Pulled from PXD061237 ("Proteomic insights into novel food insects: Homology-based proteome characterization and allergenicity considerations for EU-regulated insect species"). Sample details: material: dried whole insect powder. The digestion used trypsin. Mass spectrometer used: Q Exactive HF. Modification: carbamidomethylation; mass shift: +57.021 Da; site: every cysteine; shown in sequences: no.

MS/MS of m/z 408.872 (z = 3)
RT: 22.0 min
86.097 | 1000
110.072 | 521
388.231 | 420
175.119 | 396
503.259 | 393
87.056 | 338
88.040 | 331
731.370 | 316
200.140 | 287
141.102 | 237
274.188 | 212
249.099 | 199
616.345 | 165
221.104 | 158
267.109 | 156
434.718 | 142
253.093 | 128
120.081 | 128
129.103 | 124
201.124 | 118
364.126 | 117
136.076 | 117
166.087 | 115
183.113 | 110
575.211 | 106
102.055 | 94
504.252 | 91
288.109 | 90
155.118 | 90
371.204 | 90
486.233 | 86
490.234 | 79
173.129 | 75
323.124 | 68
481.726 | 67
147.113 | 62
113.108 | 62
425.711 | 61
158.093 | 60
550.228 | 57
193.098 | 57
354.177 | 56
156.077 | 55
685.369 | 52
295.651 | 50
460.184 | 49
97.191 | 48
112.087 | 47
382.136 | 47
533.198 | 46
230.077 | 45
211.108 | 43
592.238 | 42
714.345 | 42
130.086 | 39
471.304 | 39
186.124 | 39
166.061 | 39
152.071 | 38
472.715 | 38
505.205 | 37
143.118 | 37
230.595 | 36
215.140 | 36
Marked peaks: 175.119 y1+ +R, 274.188 y2+ +V, 388.231 y3+ +N, 503.259 y4+ +D, 616.345 y5+ +L, 731.370 y6+ +D, 434.718 y7++ +H, 158.093 y1-NH3+, 371.204 y3-NH3+, 486.233 y4-NH3+, 714.345 y6-NH3+, 425.711 y7-H2O++, 490.234 y8-H2O++, 211.108 b2-NH3+, 592.238 b5-NH3+, 87.056 a1+, 200.140 a2+, 230.077 DN internal, 249.099 EH-H2O internal, 253.093 HD internal, 267.109 EH internal, 364.126 EHD-H2O internal, 382.136 EHD internal, 86.097 immonium L/I, 88.040 immonium D, 102.055 immonium E, 110.072 immonium H, 112.087 immonium R-NH3
Call: NLEHDLDNVR
Confidence: high
Molecular formula: C50H81N17O19; Theoretical neutral mass: 1223.5895 Da; Explained intensity: 69%; Protein: Myosin heavy chain isoform L (Mhc, A0A1B1NJ80); Position in protein: 1342-1351; Order not shown by the fragments: N1-E3